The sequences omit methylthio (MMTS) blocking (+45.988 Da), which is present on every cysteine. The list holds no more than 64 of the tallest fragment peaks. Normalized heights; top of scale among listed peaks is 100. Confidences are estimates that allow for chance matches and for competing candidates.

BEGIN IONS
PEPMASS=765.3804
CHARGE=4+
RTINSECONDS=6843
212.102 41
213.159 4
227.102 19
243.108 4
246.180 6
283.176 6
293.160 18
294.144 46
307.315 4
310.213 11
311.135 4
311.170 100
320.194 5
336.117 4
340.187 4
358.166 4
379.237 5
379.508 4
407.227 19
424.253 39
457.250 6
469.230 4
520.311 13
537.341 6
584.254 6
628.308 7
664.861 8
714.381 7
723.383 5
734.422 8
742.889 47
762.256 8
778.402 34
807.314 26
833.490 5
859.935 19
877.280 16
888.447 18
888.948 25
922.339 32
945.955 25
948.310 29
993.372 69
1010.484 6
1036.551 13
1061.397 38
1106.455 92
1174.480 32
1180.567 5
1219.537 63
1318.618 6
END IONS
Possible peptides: {"GLQNSSLPELEDGYAGGYQSLRPSHNLR": 0.90}
Mods: none
Elemental formula: C131H204N40O45
Monoisotopic mass: 3057.4904 Da
Error: +0.7 ppm
Explained intensity: 18%
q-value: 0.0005
Source protein: Vacuolar basic amino acid transporter VSB1 (VSB1, P53273)
Location: 162-189
Measured neutral mass: 3057.492 Da
Order taken from the database: G1-L10, G17-R22, P23-R28
Explained peaks:
714.38: y12 2+
723.38: y6
742.89: y13 2+
778.40: y14 2+
859.94: y15 2+
888.45: y16 2+
888.95: y16 2+ iso1
945.96: y17 2+
1010.48: y18 2+

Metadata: Species: Saccharomyces cerevisiae. Sample details: material: whole cell lysate, affinity pulldown eluate; medium: YPD; time: mid-exponential phase. Digestion protease: trypsin. The spectra were recorded on Q Exactive.